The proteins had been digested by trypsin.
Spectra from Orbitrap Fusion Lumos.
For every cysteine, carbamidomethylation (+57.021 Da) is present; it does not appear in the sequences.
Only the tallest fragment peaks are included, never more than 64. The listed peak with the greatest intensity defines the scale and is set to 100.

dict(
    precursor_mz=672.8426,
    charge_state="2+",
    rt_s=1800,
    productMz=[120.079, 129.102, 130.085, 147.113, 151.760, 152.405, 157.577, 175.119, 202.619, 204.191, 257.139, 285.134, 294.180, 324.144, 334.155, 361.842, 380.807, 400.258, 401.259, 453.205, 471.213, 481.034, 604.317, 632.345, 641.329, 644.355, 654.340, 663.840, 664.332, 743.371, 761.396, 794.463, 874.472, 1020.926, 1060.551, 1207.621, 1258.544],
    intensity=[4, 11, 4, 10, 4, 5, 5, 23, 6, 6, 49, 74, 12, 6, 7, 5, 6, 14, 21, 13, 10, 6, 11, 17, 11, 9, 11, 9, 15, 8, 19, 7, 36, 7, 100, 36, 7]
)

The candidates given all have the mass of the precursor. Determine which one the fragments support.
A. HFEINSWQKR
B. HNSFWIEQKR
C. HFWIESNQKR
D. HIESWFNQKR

Candidate C, HFWIESNQKR. Matched b and y ion counts: 5 for A, 3 for B, 9 for C and 3 for D.

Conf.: 99%
Interpreted peaks:
120.079: imm(F)
175.119: y1
257.139: a2
285.134: b2
334.155: int(FW)
453.205: b3-H2O
471.213: b3
604.317: y9²⁺
632.345: y5
663.840: prec-H2O²⁺
664.332: prec-NH3²⁺
743.371: y6-H2O
761.396: y6
874.472: y7
1060.551: y8
1207.621: y9